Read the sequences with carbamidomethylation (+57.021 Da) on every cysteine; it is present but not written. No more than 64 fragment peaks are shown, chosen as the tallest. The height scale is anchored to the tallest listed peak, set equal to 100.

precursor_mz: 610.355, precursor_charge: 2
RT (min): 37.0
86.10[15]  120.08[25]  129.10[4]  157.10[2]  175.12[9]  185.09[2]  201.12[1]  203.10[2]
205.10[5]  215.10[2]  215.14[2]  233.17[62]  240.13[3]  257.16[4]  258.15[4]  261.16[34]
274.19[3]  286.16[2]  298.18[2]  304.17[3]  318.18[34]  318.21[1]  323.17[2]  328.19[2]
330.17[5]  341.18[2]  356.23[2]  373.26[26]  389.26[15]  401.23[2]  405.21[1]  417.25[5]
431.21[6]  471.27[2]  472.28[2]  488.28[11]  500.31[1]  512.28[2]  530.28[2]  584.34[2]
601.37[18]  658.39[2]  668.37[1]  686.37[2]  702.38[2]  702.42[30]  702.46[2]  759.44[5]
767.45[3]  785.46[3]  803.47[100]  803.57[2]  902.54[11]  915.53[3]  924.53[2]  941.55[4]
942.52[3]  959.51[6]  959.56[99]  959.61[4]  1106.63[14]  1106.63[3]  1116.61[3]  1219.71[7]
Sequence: LFGVTTLDVVR, 99%
Share of listed intensity explained: 90% | Cleavages seen: 10 of 10 | Precursor neutral mass: 1218.695 Da | Residues the ladder does not order: none
Annotated peaks:
86.10[15](imm. L/I)  120.08[25](imm. F)  129.10[4](unknown)  157.10[2](unknown)  175.12[9](y1+)  185.09[2](TT-H2O internal)  201.12[1](VT internal)  203.10[2](TT internal)
205.10[5](FG internal)  215.10[2](DV internal)  215.14[2](TL internal)  233.17[62](a2+)  240.13[3](GVT-H2O internal)  257.16[4](y2-NH3+)  258.15[4](GVT internal)  261.16[34](b2+)
274.19[3](y2+)  286.16[2](unknown)  298.18[2](unknown)  304.17[3](FGV internal)  318.18[34](b3+)  318.21[1](unknown)  323.17[2](unknown)  328.19[2](LDV internal)
330.17[5](TLD internal)  341.18[2](unknown)  356.23[2](y3-NH3+)  373.26[26](y3+)  389.26[15](a4+)  401.23[2](unknown)  405.21[1](unknown)  417.25[5](b4+)
431.21[6](TTLD internal)  471.27[2](unknown)  472.28[2](unknown)  488.28[11](y4+)  500.31[1](unknown)  512.28[2](unknown)  530.28[2](unknown)  584.34[2](y5-NH3+)
601.37[18](y5+)  658.39[2](unknown)  668.37[1](unknown)  686.37[2](unknown)  702.38[2](unknown)  702.42[30](y6+)  702.46[2](unknown)  759.44[5](unknown)
767.45[3](unknown)  785.46[3](y7-H2O+)  803.47[100](y7+)  803.57[2](unknown)  902.54[11](y8+)  915.53[3](unknown)  924.53[2](unknown)  941.55[4](y9-H2O+)
942.52[3](y9-NH3+)  959.51[6](unknown)  959.56[99](y9+)  959.61[4](unknown)  1106.63[14](y10+)  1106.63[3](unknown)  1116.61[3](unknown)  1219.71[7](p+)

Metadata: Sample organism: Schistosoma haematobium. Adult/egg ES from 72 h serum-free Basch culture, tegument by freeze/thaw/vortex, SEA by urea/SDS lysis; OFFGEL fractionation (24 fractions) or in-solution trypsin digest; C18 nanoLC, TripleTOF 5600 DDA (IDA, top 20). Sample details: run type: fraction series; strain: Egyptian strain; extract: OFFGEL fraction, trypsin digest; fraction: 10. The peptides come from proteins digested with trypsin. The measurements were made on TripleTOF 5600.